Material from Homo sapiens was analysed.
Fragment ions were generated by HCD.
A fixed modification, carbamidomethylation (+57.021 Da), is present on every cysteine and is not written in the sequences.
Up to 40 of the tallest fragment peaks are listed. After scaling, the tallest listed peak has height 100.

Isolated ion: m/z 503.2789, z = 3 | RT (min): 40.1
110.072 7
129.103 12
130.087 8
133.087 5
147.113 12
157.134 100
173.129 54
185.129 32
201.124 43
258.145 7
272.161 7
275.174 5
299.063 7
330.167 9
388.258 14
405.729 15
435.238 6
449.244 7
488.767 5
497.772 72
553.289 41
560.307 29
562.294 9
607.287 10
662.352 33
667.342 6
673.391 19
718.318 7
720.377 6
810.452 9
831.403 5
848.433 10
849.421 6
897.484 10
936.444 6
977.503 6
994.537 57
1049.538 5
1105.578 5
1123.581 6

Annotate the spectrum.
H immonium at 110.072 | y1-H2O at 129.103 | y1-NH3 at 130.087 | y1 at 147.113 | a2 at 157.134 | internal-LS-CO at 173.129 | b2 at 185.129 | internal-LS at 201.124 | y2-NH3 at 258.145 | b3 at 272.161 | y2 at 275.174 | internal-SLE at 330.167 | y3 at 388.258 | y7++ at 405.729 | internal-PSHI at 435.238 | y8++ at 449.244 | y9-H2O++ at 488.767 | y9++ at 497.772 | y10-H2O++ at 553.289 | y5 at 560.307 | y10++ at 562.294 | internal-PSHIGD at 607.287 | y12++ at 662.352 | y6 at 673.391 | y7 at 810.452 | y8 at 897.484 | y9-NH3 at 977.503 | y9 at 994.537 | y10-H2O at 1105.578 | y10 at 1123.581

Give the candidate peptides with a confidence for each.
ALSLEPSHIGDLQK 99%

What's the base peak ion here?
At m/z 157.134: a2, corresponding to the first 2 residues (AL), charge 1+, minus CO.

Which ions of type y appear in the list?
y1, y2, y3, y5, y6, y7, y8, y9, y10 and y12.

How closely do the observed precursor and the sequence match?
Error +7.1 ppm vs. calculated m/z 503.2753.